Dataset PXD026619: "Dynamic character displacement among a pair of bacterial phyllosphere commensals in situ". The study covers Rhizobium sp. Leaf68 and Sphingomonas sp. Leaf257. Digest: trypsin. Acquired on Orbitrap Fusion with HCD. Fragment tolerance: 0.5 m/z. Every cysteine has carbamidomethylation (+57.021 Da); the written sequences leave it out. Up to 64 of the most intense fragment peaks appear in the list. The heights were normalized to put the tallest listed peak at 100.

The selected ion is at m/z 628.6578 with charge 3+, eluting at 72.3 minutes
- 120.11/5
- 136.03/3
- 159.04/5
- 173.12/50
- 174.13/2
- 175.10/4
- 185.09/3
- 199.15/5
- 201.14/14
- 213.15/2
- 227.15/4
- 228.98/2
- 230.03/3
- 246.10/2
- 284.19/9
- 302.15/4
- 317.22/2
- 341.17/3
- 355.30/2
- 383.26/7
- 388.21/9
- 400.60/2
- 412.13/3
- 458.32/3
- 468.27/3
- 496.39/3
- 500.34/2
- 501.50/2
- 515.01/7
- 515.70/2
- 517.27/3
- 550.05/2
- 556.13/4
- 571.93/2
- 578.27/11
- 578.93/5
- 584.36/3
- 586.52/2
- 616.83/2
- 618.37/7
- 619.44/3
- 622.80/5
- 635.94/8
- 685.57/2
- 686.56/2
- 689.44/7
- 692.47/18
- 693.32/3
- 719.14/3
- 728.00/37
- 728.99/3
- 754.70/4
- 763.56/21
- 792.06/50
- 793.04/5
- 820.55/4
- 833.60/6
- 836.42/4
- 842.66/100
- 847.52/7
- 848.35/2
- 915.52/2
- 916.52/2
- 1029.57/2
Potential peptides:
- SLTGAALDRYFATEAAAR - secure
Calculated mass: 1882.9537 Da
Backbone bonds with an ion: 15 of 17
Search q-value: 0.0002
Order taken from the database: S1-L2, R9-Y10
Marked peaks:
842.66 y16^2
792.06 y15^2
173.12 a2
728.00 y13^2
763.56 y14^2
692.47 y12^2
201.14 b2
578.27 y10^2
284.19 b3-H2O
388.21 y4
635.94 y11^2
618.37 y6
689.44 y7
120.11 imm(F)
302.15 b3
175.10 y1
836.42 y8
517.27 y5
341.17 b4-H2O
619.44 y6 isotope
136.03 imm(Y)
246.10 y2
317.22 y3